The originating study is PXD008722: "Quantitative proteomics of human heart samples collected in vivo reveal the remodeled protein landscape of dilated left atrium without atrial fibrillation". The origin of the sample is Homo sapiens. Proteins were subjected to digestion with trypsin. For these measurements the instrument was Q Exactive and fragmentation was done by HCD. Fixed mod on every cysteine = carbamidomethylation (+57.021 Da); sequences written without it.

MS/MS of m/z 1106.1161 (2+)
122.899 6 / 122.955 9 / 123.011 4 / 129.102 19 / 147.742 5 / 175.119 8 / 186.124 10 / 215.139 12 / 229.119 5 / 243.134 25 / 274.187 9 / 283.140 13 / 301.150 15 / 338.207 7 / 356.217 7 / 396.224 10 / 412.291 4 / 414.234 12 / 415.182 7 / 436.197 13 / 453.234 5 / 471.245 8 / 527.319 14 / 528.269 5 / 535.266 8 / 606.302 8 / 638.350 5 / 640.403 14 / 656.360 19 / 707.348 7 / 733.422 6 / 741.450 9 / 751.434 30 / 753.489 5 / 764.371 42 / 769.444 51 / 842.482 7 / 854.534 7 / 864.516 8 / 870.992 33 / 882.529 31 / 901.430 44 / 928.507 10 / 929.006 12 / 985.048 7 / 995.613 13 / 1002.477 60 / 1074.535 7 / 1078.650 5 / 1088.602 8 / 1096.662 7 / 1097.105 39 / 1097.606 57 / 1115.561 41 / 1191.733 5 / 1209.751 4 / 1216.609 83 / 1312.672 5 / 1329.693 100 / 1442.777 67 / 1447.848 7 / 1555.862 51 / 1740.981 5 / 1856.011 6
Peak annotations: 1329.693: y12, 1216.609: y11, 1442.777: y13, 1002.477: y9, 1097.606: precursor-17(2+), 1555.862: y14, 769.444: b7, 901.430: y8, 764.371: y7, 1115.561: y10, 1097.105: precursor-18(2+), 870.992: y16(2+), 882.529: b8, 751.434: b7-18, 243.134: b2, 656.360: b6, 301.150: int(DGK), 995.613: b9, 436.197: y3, 929.006: y17(2+)+i, 215.139: a2, 414.234: int(IDGK), 186.124: int(GK), 928.507: y17(2+), 741.450: a7, 535.266: y4, 606.302: y5, 864.516: b8-18, 175.119: y1, 471.245: b4, 707.348: y6, 854.534: a8, 1096.662: b10, 338.207: b3-18, 842.482: y15(2+), 356.217: b3, 985.048: y18(2+), 1447.848: b13, 1856.011: y17, 1312.672: y12-17, 528.269: b5, 453.234: b4-18, 1740.981: y16, 1078.650: b10-18, 1191.733: b11-18, 638.350: b6-18, 229.119: int(ID), 1209.751: b11, 412.291: int(GKLI)
Top hit: ELIDGKLILTLTHGTAVCTR (99%)
Modified residues: only the fixed ones
Molecular formula: C96H167N27O30S
Theoretical neutral mass: 2210.2093 Da
Error: +3.8 ppm
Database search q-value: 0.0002
From protein: Fatty acid-binding protein, heart (FABP3, P05413)
Organism: Homo sapiens
Precursor neutral mass: 2210.218 Da
Residues the ladder does not order: E1-L2, C18-T19